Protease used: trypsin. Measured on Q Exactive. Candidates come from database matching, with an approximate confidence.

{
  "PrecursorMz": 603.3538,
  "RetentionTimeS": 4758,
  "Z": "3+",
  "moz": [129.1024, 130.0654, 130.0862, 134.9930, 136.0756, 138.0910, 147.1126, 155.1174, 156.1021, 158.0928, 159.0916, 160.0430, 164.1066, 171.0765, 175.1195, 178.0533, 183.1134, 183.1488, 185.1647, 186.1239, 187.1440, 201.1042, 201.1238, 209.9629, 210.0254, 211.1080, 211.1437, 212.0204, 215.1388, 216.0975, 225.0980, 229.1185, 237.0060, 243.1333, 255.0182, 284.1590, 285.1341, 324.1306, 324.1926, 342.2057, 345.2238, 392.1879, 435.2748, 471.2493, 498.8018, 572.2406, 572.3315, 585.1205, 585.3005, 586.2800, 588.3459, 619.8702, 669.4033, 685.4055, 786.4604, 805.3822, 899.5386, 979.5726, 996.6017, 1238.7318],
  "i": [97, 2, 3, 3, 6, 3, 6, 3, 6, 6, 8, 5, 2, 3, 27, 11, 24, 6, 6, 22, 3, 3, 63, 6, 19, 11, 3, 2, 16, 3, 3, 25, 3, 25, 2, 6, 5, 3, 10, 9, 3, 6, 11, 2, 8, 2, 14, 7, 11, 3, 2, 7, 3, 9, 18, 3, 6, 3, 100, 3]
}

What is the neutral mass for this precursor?
First m/z − 1.00728, then × 3: 1807.040 Da.

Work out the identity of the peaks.
mz,ion
175.12,y1
435.27,y3
572.33,y4
685.41,y5
786.46,y6
899.54,y7
996.60,y8
498.80,y8(2+)
1238.73,y11
619.87,y11(2+)
669.40,y12(2+)
229.12,b2
342.21,b3
471.25,b4
158.09,y1-NH3
979.57,y8-NH3
211.11,b2-H2O
324.19,b3-H2O
201.12,a2
183.15,internal PL-CO
186.12,internal GK
187.14,internal LT-CO
211.14,internal PL
215.14,internal LT
243.13,internal LE
285.13,internal HF

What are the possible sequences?
1. EVLEVGGKPLTIHFLR: 99%